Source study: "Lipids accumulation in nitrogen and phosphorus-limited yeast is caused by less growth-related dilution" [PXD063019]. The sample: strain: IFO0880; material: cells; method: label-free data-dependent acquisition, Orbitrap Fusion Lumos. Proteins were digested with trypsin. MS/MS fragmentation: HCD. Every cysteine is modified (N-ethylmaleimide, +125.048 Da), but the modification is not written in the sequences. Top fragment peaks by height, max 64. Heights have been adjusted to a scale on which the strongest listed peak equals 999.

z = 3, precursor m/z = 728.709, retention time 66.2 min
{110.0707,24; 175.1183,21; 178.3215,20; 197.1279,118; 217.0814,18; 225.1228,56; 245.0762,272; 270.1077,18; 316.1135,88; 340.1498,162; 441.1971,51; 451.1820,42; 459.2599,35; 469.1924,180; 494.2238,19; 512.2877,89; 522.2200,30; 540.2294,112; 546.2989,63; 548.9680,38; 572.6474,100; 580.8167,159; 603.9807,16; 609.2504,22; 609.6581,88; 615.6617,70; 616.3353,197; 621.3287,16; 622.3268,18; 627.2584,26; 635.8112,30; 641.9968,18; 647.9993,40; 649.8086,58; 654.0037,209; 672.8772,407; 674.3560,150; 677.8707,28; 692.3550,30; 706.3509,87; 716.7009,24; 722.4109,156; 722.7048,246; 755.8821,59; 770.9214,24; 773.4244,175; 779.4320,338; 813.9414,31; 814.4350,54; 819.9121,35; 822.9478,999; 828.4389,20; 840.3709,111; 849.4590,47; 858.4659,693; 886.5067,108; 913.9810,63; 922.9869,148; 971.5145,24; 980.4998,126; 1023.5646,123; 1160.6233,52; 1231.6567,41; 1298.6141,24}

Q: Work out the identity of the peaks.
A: 110.0707 is H immonium; 175.1183 is y1; 197.1279 is a2; 217.0814 is internal DE-CO; 225.1228 is b2; 245.0762 is internal DE; 316.1135 is internal DEA; 340.1498 is b3; 441.1971 is a4; 451.1820 is b4-H2O; 469.1924 is b4; 512.2877 is y9++; 522.2200 is b5-H2O; 540.2294 is b5; 546.2989 is y5; 580.8167 is y10++; 609.2504 is b6-H2O; 615.6617 is y17+++; 616.3353 is y11++; 627.2584 is b6; 649.8086 is b12++; 654.0037 is y18+++; 672.8772 is y12++; 674.3560 is y6; 706.3509 is b13++; 722.4109 is y13++; 722.7048 is parent-H2O+++; 755.8821 is b14++; 770.9214 is y14-NH3++; 773.4244 is y7; 779.4320 is y14++; 813.9414 is y15-H2O++; 814.4350 is y15-NH3++; 819.9121 is b15++; 822.9478 is y15++; 840.3709 is b8; 849.4590 is y16-H2O++; 858.4659 is y16++; 886.5067 is y8; 913.9810 is y17-H2O++; 922.9869 is y17++; 980.4998 is y18++; 1023.5646 is y9; 1160.6233 is y10; 1231.6567 is y11; 1298.6141 is b12

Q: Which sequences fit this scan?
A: [Gln->pyro-Glu]-QIDEASNVLAHHLVQSGVQR (confidence 0.99)